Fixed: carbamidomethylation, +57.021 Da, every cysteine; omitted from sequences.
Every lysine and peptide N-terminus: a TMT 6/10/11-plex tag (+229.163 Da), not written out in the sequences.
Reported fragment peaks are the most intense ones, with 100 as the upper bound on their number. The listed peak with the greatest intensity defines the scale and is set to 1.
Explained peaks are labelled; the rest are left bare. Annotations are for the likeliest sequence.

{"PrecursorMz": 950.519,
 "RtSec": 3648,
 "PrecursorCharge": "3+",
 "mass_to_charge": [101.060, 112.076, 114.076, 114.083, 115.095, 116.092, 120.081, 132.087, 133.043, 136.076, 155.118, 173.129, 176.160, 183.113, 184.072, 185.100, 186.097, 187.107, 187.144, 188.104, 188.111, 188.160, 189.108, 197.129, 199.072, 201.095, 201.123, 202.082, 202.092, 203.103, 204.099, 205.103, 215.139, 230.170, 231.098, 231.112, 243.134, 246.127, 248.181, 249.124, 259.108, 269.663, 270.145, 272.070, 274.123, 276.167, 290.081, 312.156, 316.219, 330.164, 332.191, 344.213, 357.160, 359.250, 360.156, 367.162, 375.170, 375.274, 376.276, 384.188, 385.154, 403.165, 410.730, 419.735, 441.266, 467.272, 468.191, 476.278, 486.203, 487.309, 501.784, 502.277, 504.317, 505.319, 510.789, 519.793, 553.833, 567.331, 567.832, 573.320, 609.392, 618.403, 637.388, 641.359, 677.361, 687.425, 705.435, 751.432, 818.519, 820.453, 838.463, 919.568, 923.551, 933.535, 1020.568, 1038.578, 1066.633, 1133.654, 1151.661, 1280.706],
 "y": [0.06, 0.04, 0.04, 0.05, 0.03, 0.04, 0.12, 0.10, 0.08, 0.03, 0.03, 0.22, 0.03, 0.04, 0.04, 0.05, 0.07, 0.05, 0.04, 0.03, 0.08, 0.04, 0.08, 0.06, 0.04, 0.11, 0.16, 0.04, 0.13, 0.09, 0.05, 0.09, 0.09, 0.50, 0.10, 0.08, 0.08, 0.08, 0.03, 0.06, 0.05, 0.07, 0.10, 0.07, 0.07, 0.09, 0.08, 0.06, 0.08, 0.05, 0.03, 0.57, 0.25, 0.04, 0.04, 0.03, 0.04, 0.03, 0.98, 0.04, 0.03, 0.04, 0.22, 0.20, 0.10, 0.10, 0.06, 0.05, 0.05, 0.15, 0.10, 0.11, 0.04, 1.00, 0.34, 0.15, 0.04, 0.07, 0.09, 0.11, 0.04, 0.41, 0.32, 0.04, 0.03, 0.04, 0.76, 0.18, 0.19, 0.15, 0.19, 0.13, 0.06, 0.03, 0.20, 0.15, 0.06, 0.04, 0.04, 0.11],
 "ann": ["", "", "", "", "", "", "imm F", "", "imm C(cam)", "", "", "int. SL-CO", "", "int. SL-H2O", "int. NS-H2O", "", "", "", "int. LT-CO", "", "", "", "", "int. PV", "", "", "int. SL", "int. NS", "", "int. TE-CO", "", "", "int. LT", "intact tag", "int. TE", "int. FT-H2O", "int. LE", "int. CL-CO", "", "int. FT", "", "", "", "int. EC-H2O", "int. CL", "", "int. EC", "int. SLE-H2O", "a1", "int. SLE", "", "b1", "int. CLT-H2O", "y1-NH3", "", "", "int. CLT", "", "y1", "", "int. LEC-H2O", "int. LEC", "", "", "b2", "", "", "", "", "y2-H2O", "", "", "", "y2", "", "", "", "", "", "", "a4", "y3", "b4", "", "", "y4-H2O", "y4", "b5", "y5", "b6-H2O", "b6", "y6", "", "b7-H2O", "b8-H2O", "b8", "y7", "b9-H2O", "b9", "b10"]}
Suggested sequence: NPPVNSLSLECLTEFTISLEK
Probability correct: 0.99
Molecular formula: C121[13C]8H211N27[15N]2O40S
Share of listed intensity explained: 70%
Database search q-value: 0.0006
From protein: Enoyl-CoA delta isomerase 1, mitochondrial (Eci1, P42125)
Position in protein: 51-71
Observed mass: 2848.535 Da
Residues whose order the peaks leave open: P3-V4, L7-S8, C11-E14

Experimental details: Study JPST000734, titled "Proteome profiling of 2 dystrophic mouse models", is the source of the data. The material is from Mus musculus. Sample conditions: strain: C57BL/6 background; material: tibialis anterior muscle; health: mixed: healthy and Duchenne muscular dystrophy models; time: 16 weeks of age; multiplexed genotypes: wild type, mdx, mdx52 (3 mice each); fraction: IEF fraction 39. Protease: trypsin. Spectra were acquired by HCD fragmentation; the instrument was Q Exactive.